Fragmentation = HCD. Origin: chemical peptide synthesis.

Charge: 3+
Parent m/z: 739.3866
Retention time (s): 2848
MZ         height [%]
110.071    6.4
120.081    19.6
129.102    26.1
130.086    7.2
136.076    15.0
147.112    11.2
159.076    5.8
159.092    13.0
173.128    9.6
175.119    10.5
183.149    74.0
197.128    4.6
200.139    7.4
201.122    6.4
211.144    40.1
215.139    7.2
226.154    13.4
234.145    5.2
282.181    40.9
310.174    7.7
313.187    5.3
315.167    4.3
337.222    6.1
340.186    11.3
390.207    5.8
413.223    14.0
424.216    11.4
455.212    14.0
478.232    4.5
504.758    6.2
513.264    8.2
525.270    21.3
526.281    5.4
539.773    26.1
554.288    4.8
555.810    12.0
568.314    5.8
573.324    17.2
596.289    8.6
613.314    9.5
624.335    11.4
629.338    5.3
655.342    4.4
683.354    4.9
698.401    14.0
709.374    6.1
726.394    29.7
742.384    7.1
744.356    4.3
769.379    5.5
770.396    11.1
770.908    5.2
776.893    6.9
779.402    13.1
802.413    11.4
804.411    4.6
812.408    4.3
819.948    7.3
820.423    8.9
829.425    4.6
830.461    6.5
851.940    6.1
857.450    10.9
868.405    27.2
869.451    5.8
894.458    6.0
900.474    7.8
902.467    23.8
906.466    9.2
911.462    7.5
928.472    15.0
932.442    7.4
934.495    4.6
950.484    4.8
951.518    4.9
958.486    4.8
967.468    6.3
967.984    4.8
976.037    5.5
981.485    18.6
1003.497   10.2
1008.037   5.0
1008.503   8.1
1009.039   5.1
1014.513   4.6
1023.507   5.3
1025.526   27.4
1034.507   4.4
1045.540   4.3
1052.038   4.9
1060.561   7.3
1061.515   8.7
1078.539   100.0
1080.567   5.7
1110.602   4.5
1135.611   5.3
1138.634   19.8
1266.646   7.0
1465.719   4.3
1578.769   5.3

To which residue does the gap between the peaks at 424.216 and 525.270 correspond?
Subtraction gives 101.054, which matches the residue mass of threonine (T) (101.048).

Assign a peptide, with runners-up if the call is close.
PLAMPKLC[+57.0215]NIPLEDVTNYK
Estimated confidence: almost certain, 99%

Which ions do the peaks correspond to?
1078.539: y9
183.149: a2
282.181: b3
211.144: b2
726.394: internal PKLC[+57.0215]NI
1025.526: b9
868.405: y7
539.773: y9++
129.102: y1-H2O
902.467: y15++
525.270: y4
981.485: y8
136.076: imm(Y)
413.223: b4
455.212: internal PLED
226.154: internal PK
624.335: y5
424.216: y3
340.186: internal PLE
147.112: y1
1003.497: y17++
173.128: internal VT-CO
613.314: internal PKLC[+57.0215]N
1061.515: y9-NH3
513.264: b9++
1008.503: b9-NH3
310.174: y2
130.086: y1-NH3
201.122: internal VT
504.758: b9-NH3++
894.458: b8-NH3
1578.769: y13
967.984: y16++
478.232: internal VTNY
315.167: internal VTN
1465.719: y12

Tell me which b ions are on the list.
b2, b3, b4 and b9.

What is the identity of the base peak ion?
m/z 1078.539 is y9: the last 9 residues (PLEDVTNYK), charge 1+.

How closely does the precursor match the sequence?
Error in ppm: -0.1 (calculated m/z 739.3866).

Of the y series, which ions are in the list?
y1, y2, y3, y4, y5, y7, y8, y9, y12, y13, y15, y16 and y17.